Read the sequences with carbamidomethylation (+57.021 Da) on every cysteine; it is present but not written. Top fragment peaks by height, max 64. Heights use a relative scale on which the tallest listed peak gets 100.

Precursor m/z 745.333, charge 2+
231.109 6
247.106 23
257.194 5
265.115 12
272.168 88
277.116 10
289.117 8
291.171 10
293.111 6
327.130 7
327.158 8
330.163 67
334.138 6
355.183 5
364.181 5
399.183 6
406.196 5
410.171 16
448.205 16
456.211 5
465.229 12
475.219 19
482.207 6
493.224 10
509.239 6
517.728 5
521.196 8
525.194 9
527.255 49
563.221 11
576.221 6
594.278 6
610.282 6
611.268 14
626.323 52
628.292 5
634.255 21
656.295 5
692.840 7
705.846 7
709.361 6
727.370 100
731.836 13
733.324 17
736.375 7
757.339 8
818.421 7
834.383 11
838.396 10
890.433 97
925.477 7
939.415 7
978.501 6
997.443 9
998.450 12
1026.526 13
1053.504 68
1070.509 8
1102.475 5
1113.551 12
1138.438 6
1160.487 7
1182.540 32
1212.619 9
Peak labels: none
Interpretation: unknown
Measured neutral mass: 1488.651 Da

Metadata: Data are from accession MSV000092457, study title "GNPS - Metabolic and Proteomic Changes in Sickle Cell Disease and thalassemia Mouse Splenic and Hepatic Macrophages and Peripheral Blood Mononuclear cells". The sample under study is from Mus musculus. Experimental condition: material: spleen macrophages; health: beta-thalassemia; genotype: Hbbth3/+ (heterozygous beta1/beta2 globin deletion). Digest: trypsin. Mass spectrometer: timsTOF Pro 2.